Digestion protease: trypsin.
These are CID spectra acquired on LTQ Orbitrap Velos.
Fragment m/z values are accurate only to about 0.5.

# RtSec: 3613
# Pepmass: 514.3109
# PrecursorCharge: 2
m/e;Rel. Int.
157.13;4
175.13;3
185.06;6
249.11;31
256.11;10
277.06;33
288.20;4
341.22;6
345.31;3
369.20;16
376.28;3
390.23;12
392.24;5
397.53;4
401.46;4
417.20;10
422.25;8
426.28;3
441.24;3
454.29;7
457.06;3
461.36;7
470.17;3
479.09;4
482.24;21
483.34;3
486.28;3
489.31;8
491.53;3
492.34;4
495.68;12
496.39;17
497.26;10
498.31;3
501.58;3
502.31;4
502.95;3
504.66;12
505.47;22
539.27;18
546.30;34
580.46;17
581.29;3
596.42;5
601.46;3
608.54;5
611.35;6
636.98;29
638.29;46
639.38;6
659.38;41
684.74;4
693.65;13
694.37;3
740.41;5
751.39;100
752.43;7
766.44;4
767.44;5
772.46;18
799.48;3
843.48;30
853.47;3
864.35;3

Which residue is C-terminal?
Arginine (R).

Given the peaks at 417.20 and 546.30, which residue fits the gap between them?
Gap of 129.10 observed, consistent with residue mass 129.04 for glutamate (E).

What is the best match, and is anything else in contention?
LAAILEELR - 0.99

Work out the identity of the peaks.
175.13 y1, 288.20 y2, 417.20 y3, 546.30 y4, 659.38 y5, 772.46 y6, 843.48 y7, 422.25 y7^2+, 185.06 b2, 256.11 b3, 369.20 b4, 482.24 b5, 611.35 b6, 740.41 b7, 853.47 b8, 341.22 a4, 454.29 a5, 505.47 parent-18^2+, 483.34 b5 13C

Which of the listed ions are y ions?
y1, y2, y3, y4, y5, y6 and y7.

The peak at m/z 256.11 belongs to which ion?
The peak at m/z 256.11 is the ion b3, which here means the first 3 residues (LAA), charge 1+.

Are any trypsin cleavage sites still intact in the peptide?
Zero.

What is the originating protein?
Transmembrane and coiled-coil domain family 3 (TMCC3, A0A8D0PF35), residues 282 to 290.